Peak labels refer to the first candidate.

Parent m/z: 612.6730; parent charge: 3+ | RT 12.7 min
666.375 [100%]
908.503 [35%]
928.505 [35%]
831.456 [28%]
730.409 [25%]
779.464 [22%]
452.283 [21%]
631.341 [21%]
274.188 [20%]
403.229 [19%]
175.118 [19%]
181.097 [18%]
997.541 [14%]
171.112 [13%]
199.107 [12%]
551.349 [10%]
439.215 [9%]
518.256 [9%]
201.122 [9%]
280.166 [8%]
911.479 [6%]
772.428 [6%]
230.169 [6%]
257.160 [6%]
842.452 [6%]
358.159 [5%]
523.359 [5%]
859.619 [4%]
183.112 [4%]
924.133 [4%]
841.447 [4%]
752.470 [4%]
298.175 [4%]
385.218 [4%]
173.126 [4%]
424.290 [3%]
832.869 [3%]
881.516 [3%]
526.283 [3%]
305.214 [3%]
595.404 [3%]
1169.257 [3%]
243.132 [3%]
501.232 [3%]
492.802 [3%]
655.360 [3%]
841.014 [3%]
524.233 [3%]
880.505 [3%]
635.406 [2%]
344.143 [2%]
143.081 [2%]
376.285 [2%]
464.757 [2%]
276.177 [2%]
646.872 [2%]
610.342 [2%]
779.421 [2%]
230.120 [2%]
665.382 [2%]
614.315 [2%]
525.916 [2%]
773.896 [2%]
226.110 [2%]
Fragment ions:
175.118	y1 +R
274.188	y2 +V
403.229	y3 +E
518.256	y4 +D
631.341	y5 +I
730.409	y6 +V
831.456	y7 +T
928.505	y8 +P
464.757	y8++
452.283	b1 +(tmtpro)-F
551.349	b2 +V
666.375	b3 +D
779.464	b4 +L
908.503	b5 +E
257.160	y2-NH3
385.218	y3-H2O
501.232	y4-NH3
614.315	y5-NH3
911.479	y8-NH3
424.290	a1
523.359	a2
880.505	a5
171.112	int PT-CO
173.126	int TV-CO
181.097	int PT-H2O
183.112	int TV-H2O
199.107	int PT
201.122	int TV
243.132	int LE
280.166	int PTV-H2O
298.175	int PTV
344.143	int DEV
358.159	int DLE
526.283	int PTVID
305.214	intact tag
Top candidate: (tmtpro)-FVDLEPTVIDEVR
Match confidence: 0.99
PTMs: a TMTpro tag on the N-terminus
Chemical formula: C77[13C]7H135N17[15N]2O26
Calculated monoisotopic mass: 1835.0001 Da
Cleavages seen: 12 of 12
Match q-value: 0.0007
Observed mass: 1834.997 Da
Peptide ends: one end was not made by the enzyme
Order taken from the database: none

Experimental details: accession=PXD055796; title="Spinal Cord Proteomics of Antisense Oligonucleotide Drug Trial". Biological source: Homo sapiens. Sample conditions: run type: fraction series; material: spinal cord tissue; extract: high-pH reversed-phase peptide fraction; fraction: 62. Cleavage enzyme: trypsin. The instrument in this experiment was Orbitrap Astral; ions were fragmented by HCD.